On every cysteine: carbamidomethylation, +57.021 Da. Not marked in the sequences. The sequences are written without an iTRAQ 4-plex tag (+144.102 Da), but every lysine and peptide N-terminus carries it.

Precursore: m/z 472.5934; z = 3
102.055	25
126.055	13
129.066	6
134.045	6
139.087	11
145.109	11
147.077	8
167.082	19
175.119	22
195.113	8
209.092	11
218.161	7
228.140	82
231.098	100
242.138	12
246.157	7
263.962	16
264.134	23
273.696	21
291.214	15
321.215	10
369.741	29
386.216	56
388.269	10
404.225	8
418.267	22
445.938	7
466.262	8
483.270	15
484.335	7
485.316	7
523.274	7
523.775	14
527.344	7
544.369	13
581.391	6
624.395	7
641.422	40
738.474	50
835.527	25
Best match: TAS[+79.9663]PPPPPKR
Est. probability: 0.98
Mods: phosphorylation on S3
Matched intensity: 43%
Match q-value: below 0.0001
From protein: Serine/arginine repetitive matrix protein 1 (Srrm1, Q52KI8)
Taxon: Mus musculus
Measured neutral mass: 1414.758 Da
Ions assigned: 145.109 [whole tag]; 175.119 [y1]; 195.113 [internal PP]; 218.161 [a1]; 246.157 [b1]; 321.215 [y4++]; 369.741 [y5++]; 386.216 [b3-H3PO4]; 418.267 [y6++]; 483.270 [b4-H3PO4]; 527.344 [y3-NH3]; 544.369 [y3]; 624.395 [y4-NH3]; 641.422 [y4]; 738.474 [y5]; 835.527 [y6]

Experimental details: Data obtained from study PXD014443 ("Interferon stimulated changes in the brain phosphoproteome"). The sample was taken from Mus musculus. Conditions of this sample: material: primary astrocytes; extract: singly phosphorylated peptides; fraction: 2. Proteins were proteolysed with trypsin. The peptides were measured on Q Exactive.